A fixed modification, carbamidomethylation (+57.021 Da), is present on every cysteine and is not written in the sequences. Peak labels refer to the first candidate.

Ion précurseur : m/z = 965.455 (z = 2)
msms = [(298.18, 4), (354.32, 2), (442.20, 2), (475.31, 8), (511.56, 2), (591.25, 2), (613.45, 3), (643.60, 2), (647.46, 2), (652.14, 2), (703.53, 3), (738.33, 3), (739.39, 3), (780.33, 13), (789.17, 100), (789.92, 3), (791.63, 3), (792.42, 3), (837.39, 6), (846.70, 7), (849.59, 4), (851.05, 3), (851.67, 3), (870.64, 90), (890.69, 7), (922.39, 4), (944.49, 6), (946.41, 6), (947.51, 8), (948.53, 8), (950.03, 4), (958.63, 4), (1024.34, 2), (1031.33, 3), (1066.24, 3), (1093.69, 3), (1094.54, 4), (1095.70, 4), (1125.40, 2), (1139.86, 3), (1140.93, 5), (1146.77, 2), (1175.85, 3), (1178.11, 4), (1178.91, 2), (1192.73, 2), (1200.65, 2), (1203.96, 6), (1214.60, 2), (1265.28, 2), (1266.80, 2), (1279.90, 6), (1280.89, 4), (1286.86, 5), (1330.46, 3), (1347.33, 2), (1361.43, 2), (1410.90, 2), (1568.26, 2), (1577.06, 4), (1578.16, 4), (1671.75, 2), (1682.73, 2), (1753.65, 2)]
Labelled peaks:
* 475.31 = y4
* 703.53 = y6 +LD
* 1093.69 = y9 +QDF
* 1279.90 = y10 +W
* 1577.06 = y13 +PAE
* 789.17 = y13(2+)
* 870.64 = y14(2+) +Y
* 354.32 = b2 +[+43.0058]-FY
* 837.39 = b6
* 780.33 = y13-H2O(2+)
* 947.51 = b7-H2O or y8-H2O
* 1280.89 = y10 iso1
* 1578.16 = y13 iso1
Assignment: [+43.0058]-FYPAEWQDFLDSLQK
ID confidence: 40%

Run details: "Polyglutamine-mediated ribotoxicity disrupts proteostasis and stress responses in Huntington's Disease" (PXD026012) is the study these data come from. The study covers Homo sapiens and Mus musculus. The enzyme used for digestion was trypsin. Fragment masses are of low resolution, good to about 0.5 m/z.